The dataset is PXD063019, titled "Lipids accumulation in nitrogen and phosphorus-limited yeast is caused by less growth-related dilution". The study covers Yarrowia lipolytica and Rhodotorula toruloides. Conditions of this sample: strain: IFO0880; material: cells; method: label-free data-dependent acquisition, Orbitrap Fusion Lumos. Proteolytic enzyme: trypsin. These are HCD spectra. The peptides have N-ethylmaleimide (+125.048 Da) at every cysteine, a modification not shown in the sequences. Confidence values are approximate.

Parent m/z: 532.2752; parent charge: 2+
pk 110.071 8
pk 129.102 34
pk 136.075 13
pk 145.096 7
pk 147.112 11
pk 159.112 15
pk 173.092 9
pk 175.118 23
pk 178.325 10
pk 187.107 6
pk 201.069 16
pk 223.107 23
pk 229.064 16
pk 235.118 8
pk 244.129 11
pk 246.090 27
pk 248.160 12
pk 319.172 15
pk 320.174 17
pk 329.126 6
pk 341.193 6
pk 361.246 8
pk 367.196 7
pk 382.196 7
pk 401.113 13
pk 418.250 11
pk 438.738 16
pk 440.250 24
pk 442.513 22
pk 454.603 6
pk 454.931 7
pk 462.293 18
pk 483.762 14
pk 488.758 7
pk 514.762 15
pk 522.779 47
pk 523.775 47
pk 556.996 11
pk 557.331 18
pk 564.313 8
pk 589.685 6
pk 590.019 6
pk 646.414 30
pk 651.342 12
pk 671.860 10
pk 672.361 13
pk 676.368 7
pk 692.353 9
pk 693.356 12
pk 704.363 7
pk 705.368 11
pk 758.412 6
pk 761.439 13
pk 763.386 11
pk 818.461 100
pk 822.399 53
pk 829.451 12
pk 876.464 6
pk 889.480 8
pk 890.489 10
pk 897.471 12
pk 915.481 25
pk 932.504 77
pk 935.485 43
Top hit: MNGDLATLTK
Match confidence: 0.99
Mods: none; Molecular formula: C44H78N12O16S; Intensity explained: 35%; Backbone bonds with an ion: 8 of 9; Precursor neutral mass: 1062.536 Da; Order not fixed by the main ion series: L5-A6
Peak identities: 147.112 = y(1), 248.160 = y(2), 361.246 = y(3), 462.293 = y(4), 646.414 = y(6), 761.439 = y(7), 818.461 = y(8), 932.504 = y(9), 246.090 = b(2), 129.102 = y(1)-H2O, 915.481 = y(9)-NH3, 229.064 = b(2)-NH3, 401.113 = b(4)-NH3